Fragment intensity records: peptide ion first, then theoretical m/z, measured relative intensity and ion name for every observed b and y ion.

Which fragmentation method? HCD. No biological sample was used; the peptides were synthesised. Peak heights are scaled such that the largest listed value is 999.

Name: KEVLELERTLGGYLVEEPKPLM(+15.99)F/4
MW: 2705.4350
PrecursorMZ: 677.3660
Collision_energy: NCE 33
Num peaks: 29
166.0863 569 y1
258.1448 70 b2
313.1216 210 y2
357.2133 90 b3
374.7068 130 y6²⁺
426.2057 20 y3
470.2973 60 b4
499.2875 20 b8²⁺
523.2585 380 y4
549.8113 30 b9²⁺
599.3399 60 b5
606.3533 70 b10²⁺
634.8641 50 b11²⁺
651.3535 40 y5
663.3748 410 b12²⁺
744.9065 999 b13²⁺
748.4062 450 y6
761.0861 20 b20³⁺
798.7808 30 b21³⁺
801.4485 669 b14²⁺
850.9827 170 b15²⁺
877.4488 60 y7
915.5040 90 b16²⁺
980.0253 70 b17²⁺
1006.4914 100 y8
1105.5598 30 y9
1175.6218 10 y20²⁺
1211.6995 20 b10
1325.7423 10 b12

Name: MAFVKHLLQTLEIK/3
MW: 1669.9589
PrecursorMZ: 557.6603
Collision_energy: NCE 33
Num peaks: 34
147.1128 509 y1
203.0849 749 b2
260.1969 809 y2
350.1533 260 b3
357.6914 30 b6²⁺
366.2185 10 y6²⁺
389.2395 140 y3
414.2335 90 b7²⁺
422.7606 10 y7²⁺
449.2217 60 b4
470.7755 50 b8²⁺
479.3026 20 y8²⁺
502.3235 160 y4
534.8048 60 b9²⁺
547.8320 559 y9²⁺
577.3167 50 b5
585.3286 160 b10²⁺
603.3712 460 y5
611.8795 509 y10²⁺
641.8707 60 b11²⁺
661.4138 380 y11²⁺
706.3920 110 b12²⁺
731.4298 529 y6
734.9479 979 y12²⁺
770.4665 999 y13²⁺
827.4597 160 b7
844.5139 559 y7
940.5437 70 b8
957.5979 380 y8
1068.6023 20 b9
1094.6569 549 y9
1222.7518 100 y10
1282.7340 10 b11
1411.7766 10 b12

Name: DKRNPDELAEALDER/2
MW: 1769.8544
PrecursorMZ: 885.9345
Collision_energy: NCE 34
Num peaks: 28
175.1190 280 y1
244.1292 20 b2
304.1616 999 y2
400.2303 70 b3
419.1885 50 y3
514.2732 70 b4
532.2725 20 y4
584.7833 10 b10²⁺
603.3097 150 y5
611.3260 100 b5
620.3018 20 b11²⁺
726.3529 170 b6
732.3522 40 y6
764.3735 40 y13²⁺
803.3893 50 y7
828.4210 749 y14²⁺
855.3955 60 b7
916.4734 100 y8
968.4796 20 b8
1045.5160 200 y9
1160.5430 30 y10
1168.5593 60 b10
1239.5964 50 b11
1257.5957 220 y11
1352.6804 180 b12
1371.6387 110 y12
1467.7074 270 b13
1596.7500 50 b14

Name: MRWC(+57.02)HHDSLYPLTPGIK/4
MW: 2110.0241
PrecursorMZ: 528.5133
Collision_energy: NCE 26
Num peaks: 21
147.1128 60 y1
207.6392 80 y4²⁺
258.1630 20 y5²⁺
260.1969 10 y2
317.2183 50 y3
363.2314 549 y7²⁺
414.2711 410 y4
454.6920 10 b6²⁺
462.8658 20 b10³⁺
495.2168 20 b11³⁺
512.2054 110 b7²⁺
515.3188 360 y5
555.7214 320 b8²⁺
566.5941 50 b13³⁺
612.2635 899 b9²⁺
628.4028 160 y6
693.7952 999 b10²⁺
725.4556 509 y7
742.3215 20 b11²⁺
771.3177 30 b5
798.8636 110 b12²⁺

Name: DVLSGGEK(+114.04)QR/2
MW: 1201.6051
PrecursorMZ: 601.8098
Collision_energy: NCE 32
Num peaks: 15
175.1190 40 y1
215.1026 440 b2
303.1775 40 y2
328.1867 110 b3
366.1934 30 y5²⁺
394.7041 80 y6²⁺
415.2187 30 b4
438.2201 150 y7²⁺
494.7621 160 y8²⁺
545.3154 90 y3
674.3580 50 y4
731.3795 150 y5
788.4009 549 y6
875.4330 999 y7
988.5170 340 y8

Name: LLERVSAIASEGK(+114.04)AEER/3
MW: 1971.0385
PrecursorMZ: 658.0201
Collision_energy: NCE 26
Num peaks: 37
175.1190 140 y1
227.1754 60 b2
304.1616 270 y2
349.7134 20 b6²⁺
373.6932 120 y5²⁺
385.2320 100 b7²⁺
402.2039 350 y6²⁺
433.2041 200 y3
441.7740 180 b8²⁺
466.7253 110 y7²⁺
477.2926 190 b9²⁺
504.2412 599 y4
510.2412 539 y8²⁺
512.3191 100 b4
520.8086 100 b10²⁺
545.7598 330 y9²⁺
585.3299 50 b11²⁺
602.3018 90 y10²⁺
611.3875 20 b5
698.4196 80 b6
734.9095 130 b13²⁺
746.3792 200 y5
769.4567 879 b7
803.4006 999 y6
808.9212 30 y14²⁺
834.9494 80 b15²⁺
873.4424 130 y15²⁺
882.5407 749 b8
899.4707 80 b16²⁺
929.9845 90 y16²⁺
932.4432 330 y7
953.5778 579 b9
1019.4752 609 y8
1040.6099 210 b10
1090.5123 320 y9
1169.6525 180 b11
1226.6740 60 b12

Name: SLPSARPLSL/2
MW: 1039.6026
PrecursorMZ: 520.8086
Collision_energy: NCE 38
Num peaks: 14
132.1019 100 y1
201.1234 90 b2
219.1339 100 y2
355.2032 70 b7²⁺
411.7452 20 b8²⁺
420.7505 250 y8²⁺
429.2708 70 y4
585.3719 40 y5
612.3464 40 b6
656.4090 270 y6
709.3992 90 b7
743.4410 999 y7
822.4832 40 b8
840.4938 709 y8

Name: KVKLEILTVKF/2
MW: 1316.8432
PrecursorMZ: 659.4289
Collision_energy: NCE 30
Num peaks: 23
166.0863 125 y1
228.1707 500 b2
294.1812 999 y2
356.2656 125 b3
393.2496 125 y3
463.3077 62 b8²⁺
469.3497 94 b4
494.2973 156 y4
512.8419 62 b9²⁺
545.8472 281 y9²⁺
576.8893 281 b10²⁺
595.3813 62 y10²⁺
598.3923 125 b5
607.3813 125 y5
711.4763 187 b6
720.4655 94 y6
824.5604 250 b7
849.5081 156 y7
925.6081 375 b8
962.5921 187 y8
1024.6765 655 b9
1090.6870 281 y9
1189.7555 94 y10

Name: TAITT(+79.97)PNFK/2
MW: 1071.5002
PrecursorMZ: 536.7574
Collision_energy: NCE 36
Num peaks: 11
147.1128 160 y1
173.0921 689 b2
286.1761 60 b3
294.1812 270 y2
387.2238 20 b4
408.2242 90 y3
505.2769 999 y4
686.2909 20 y5
787.3386 230 y6
900.4227 120 y7
971.4598 20 y8

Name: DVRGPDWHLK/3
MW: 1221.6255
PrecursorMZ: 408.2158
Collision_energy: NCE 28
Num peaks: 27
147.1128 420 y1
186.1055 40 b3²⁺
199.1315 100 y3²⁺
214.6162 40 b4²⁺
215.1026 60 b2
260.1969 240 y2
263.1426 30 b5²⁺
292.1712 509 y4²⁺
320.6561 30 b6²⁺
371.2037 90 b3
397.2558 440 y3
398.2110 60 y6²⁺
413.6957 10 b7²⁺
426.7218 40 y7²⁺
428.2252 470 b4
482.2252 140 b8²⁺
504.7723 500 y8²⁺
525.2780 340 b5
538.7672 90 b9²⁺
554.3065 150 y9²⁺
583.3351 280 y4
640.3049 999 b6
698.3621 200 y5
795.4148 10 y6
826.3842 140 b7
852.4363 20 y7
963.4431 20 b8

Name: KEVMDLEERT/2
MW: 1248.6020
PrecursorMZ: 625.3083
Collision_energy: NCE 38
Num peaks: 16
120.0655 106 y1
258.1448 255 b2
276.1666 319 y2
357.2133 191 b3
405.2092 531 y3
488.2537 43 b4
534.2518 170 y4
603.2807 43 b5
647.3359 999 y5
716.3647 21 b6
762.3629 595 y6
845.4073 43 b7
893.4033 808 y7
974.4500 43 b8
992.4717 978 y8
1121.5143 659 y9

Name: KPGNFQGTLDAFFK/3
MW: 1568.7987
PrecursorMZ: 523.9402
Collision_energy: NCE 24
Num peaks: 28
147.1128 90 y1
226.1550 60 b2
272.6476 70 b5²⁺
294.1812 140 y2
314.1605 40 y5²⁺
336.6768 200 b6²⁺
365.1876 60 b7²⁺
370.7025 180 y6²⁺
397.2194 150 b4
415.7114 90 b8²⁺
421.2263 80 y7²⁺
441.2496 130 y3
472.2534 20 b9²⁺
512.2867 100 y4
513.7664 20 y9²⁺
529.7669 50 b10²⁺
544.2878 320 b5
565.2855 10 b11²⁺
587.3006 20 y10²⁺
627.3137 999 y5
672.3464 180 b6
712.3539 160 b13²⁺
721.3591 10 y13²⁺
729.3679 150 b7
740.3978 569 y6
830.4155 160 b8
841.4454 130 y7
898.4669 569 y8